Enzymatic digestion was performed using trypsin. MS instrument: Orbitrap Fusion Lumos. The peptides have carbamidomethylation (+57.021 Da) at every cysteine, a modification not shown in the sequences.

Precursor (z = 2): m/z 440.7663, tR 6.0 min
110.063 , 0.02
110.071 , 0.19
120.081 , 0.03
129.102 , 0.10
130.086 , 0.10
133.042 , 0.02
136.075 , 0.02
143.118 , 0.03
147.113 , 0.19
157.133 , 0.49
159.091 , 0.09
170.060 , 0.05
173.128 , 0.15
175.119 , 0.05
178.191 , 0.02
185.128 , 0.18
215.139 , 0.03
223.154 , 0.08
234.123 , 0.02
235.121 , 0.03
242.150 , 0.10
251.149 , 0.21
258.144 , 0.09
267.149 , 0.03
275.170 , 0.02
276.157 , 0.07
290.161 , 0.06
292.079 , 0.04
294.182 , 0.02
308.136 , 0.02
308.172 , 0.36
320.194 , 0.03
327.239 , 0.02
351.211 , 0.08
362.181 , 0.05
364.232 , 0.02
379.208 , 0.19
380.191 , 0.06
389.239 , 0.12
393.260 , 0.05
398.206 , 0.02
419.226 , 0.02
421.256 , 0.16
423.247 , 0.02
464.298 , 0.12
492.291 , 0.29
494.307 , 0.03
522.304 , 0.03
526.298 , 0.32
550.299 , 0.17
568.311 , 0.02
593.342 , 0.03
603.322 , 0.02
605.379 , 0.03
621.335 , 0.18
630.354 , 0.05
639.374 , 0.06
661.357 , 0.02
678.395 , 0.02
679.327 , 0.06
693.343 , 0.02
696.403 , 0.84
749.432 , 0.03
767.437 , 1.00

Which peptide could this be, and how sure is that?
LAGLHLEK (prob. 99%)

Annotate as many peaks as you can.
- 147.113: y1
- 276.157: y2
- 389.239: y3
- 526.298: y4
- 320.194: y5^2+
- 696.403: y6
- 767.437: y7
- 185.128: b2
- 242.150: b3
- 492.291: b5
- 605.379: b6
- 129.102: y1-H2O
- 130.086: y1-NH3
- 258.144: y2-H2O
- 678.395: y6-H2O
- 749.432: y7-H2O
- 157.133: a2
- 464.298: a5
- 223.154: int(LH-CO)
- 251.149: int(LH)
- 308.172: int(GLH)
- 362.181: int(HLE-H2O)
- 364.232: int(LHL)
- 379.208: int(AGLH)
- 380.191: int(HLE)
- 421.256: int(GLHL)
- 110.071: Imm-H

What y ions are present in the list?
y1, y2, y3, y4, y5, y6 and y7.

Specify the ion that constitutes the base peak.
It is y7 at m/z 767.437: the last 7 residues (AGLHLEK), charge 1+.

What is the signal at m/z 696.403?
Ion: y6. m/z: 696.403. Corresponds to the last 6 residues (GLHLEK), charge 1+.